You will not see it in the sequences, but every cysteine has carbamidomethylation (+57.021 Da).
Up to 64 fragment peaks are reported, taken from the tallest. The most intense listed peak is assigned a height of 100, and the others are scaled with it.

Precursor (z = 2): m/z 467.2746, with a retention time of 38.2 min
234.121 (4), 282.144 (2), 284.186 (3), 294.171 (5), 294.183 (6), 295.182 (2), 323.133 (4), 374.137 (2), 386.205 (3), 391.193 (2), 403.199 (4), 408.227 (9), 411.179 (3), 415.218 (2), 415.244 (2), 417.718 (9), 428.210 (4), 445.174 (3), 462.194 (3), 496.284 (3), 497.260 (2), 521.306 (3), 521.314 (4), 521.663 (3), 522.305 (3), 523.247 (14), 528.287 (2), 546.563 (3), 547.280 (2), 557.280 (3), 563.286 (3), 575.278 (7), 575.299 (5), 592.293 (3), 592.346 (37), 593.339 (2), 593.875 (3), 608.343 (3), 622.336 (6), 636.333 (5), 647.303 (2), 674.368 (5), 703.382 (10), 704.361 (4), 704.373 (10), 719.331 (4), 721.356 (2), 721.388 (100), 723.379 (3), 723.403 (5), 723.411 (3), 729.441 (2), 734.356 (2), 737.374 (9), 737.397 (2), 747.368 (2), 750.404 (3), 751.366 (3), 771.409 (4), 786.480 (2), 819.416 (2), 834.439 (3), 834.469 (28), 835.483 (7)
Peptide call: VIEAINFK
Match confidence: secure, 99%
Competing matches: none
Theoretical neutral mass: 932.5331 Da
Error: +1.6 ppm
Share of listed intensity explained: 49%
Cleavages seen: 6 of 7
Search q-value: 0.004
From protein: DZANK-type domain-containing protein (NEF87_003544, A0ABY6HUS9)
Protein positions: 27-34
Order not shown by the fragments: F7-K8
Fragment annotation: y6 (721.388) | y5 (592.346) | y7 (834.469) | y6-H2O (703.382) | y3 (408.227) | y2 (294.183) | y6-NH3 (704.361) | y4 (521.306) | y3-NH3 (391.193)

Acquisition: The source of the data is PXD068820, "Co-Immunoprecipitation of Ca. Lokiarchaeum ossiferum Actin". The sample comes from Candidatus Lokiarchaeum ossiferum. Sample conditions: material: formaldehyde-crosslinked cell lysate; treatment: IgG beads (control); extract: immunoprecipitation, on-bead digest. The enzyme used for digestion was trypsin. These spectra were measured on timsTOF HT.